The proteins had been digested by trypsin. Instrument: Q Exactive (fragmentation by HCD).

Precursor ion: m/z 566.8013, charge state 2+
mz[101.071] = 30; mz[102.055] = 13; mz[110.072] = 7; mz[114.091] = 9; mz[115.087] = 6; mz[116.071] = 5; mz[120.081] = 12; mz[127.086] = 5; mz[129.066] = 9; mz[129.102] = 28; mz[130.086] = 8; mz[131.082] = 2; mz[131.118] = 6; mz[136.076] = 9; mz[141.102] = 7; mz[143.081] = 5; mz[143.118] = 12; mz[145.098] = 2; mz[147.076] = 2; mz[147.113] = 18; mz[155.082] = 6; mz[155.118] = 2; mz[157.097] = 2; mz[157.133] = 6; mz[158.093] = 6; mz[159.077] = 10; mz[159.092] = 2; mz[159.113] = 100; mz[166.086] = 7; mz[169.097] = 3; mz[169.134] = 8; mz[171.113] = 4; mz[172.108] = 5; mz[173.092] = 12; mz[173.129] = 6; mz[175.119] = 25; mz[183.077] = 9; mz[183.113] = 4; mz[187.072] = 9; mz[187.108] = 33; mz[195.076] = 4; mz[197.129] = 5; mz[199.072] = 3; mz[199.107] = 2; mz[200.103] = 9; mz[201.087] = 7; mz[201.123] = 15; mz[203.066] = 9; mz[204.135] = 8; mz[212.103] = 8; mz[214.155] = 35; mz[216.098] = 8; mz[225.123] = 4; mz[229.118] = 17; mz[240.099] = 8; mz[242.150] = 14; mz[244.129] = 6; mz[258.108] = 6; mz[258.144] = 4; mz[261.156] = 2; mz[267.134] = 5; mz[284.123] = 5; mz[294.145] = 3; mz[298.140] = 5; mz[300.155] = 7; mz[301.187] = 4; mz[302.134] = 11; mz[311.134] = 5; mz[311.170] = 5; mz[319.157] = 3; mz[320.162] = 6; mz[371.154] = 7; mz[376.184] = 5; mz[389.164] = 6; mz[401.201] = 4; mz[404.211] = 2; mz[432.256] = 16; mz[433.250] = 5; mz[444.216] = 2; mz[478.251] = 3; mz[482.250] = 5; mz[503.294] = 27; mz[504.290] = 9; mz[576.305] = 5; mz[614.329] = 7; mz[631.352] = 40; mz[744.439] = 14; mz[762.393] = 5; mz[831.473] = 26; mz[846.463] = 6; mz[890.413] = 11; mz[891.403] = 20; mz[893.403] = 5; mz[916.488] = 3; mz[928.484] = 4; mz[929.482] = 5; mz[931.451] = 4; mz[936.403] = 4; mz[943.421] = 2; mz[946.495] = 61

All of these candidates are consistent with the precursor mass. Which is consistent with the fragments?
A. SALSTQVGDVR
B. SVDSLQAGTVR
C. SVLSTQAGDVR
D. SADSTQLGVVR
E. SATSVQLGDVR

The answer is B. Matching b and y ions: 2 for A, 10 for B, 3 for C, 2 for D and 2 for E.

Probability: 99%
Labelled peaks: 159.113 [a2]; 946.495 [y9]; 631.352 [y6]; 187.108 [b2]; 101.071 [immonium Q]; 503.294 [y5]; 831.473 [y8]; 175.119 [y1]; 432.256 [y4]; 744.439 [y7]; 302.134 [b3]; 614.329 [y6-NH3]; 371.154 [b4-H2O]; 389.164 [b4]; 158.093 [y1-NH3]; 284.123 [b3-H2O]; 258.144 [int(GTV)]; 928.484 [y9-H2O]; 169.097 [b2-H2O]